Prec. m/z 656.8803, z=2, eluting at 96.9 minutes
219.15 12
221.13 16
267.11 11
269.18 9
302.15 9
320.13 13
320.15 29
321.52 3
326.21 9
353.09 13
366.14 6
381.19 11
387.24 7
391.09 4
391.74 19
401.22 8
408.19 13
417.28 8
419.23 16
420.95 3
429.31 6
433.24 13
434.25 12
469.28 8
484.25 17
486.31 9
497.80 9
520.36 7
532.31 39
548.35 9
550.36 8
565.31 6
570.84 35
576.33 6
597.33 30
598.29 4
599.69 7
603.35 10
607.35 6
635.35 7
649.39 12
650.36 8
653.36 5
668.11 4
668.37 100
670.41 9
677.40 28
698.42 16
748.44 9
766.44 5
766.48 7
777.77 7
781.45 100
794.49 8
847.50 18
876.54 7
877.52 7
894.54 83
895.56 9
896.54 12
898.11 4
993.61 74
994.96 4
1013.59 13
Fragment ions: y4+ 484.25; y5+ +L 597.33; y6+ +A 668.37; y7+ +I 781.45; y8+ +L 894.54; y9+ +V 993.61; y10++ +F 570.84; b4+ 419.23; b5+ +L 532.31; y6-H2O+ 650.36; y8-H2O+ 876.54; y8-NH3+ 877.52; b3-H2O+ 302.15; b4-H2O+ 401.22; b7-H2O+ 698.42
ID: TAFVLIALHEAK
Confidence: high, 99%
Modified residues: none | Elemental formula: C62H101N15O16 | Mass error: -6.9 ppm | Share of listed intensity explained: 54% | Termini: one end was not made by the enzyme

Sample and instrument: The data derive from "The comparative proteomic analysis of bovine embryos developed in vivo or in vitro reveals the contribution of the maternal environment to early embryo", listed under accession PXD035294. Taxonomy: Bos taurus. The study compares the proteome of bovine embryos developed in vivo (recovered from superovulated, inseminated donors) with embryos produced in vitro, to assess the maternal contribution to early development. Pools of 4 grade-1 embryos at five stages (4-6 cell, 8-12 cell, morula, compact morula, blastocyst) were analysed by label-free quantitative nanoLC-MS/MS, with 3-4 pools per origin and stage. Experimental condition: material: pool of 4 embryos; time: 8-12 cell stage. The protein sample was treated with trypsin for digestion. Measurements were performed with timsTOF as the instrument.